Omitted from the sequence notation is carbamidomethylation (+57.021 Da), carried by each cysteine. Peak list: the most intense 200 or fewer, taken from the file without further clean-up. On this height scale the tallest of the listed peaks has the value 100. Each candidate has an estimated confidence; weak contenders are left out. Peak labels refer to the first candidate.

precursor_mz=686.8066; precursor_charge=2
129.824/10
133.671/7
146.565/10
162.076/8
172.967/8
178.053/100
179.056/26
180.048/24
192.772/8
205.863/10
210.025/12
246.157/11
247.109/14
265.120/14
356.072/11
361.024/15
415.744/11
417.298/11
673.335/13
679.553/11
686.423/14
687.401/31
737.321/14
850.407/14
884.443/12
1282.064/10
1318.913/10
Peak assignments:
* 246.157 = y2
* 265.120 = a2
* 737.321 = y6
* 850.407 = y7
Candidates, best first:
1. EYETLQSEM[+15.9949]AR (probable, 90%)
PTMs: oxidation on M9
Share of listed intensity explained: 12%
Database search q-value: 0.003
Protein match: Kinesin heavy chain (Khc, P17210)
Taxon: Drosophila melanogaster
Neutral mass: 1371.599 Da

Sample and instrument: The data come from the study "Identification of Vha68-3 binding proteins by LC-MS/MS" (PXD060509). The biological material was derived from Drosophila melanogaster. Experimental condition: strain: S2 cell line; material: cells; extract: anti-HA immunoprecipitate, in-gel digest. The proteins underwent trypsin digestion. Measured on Orbitrap Fusion Lumos. Where isotope peaks gave a fragment's charge, it was converted to its singly charged m/z.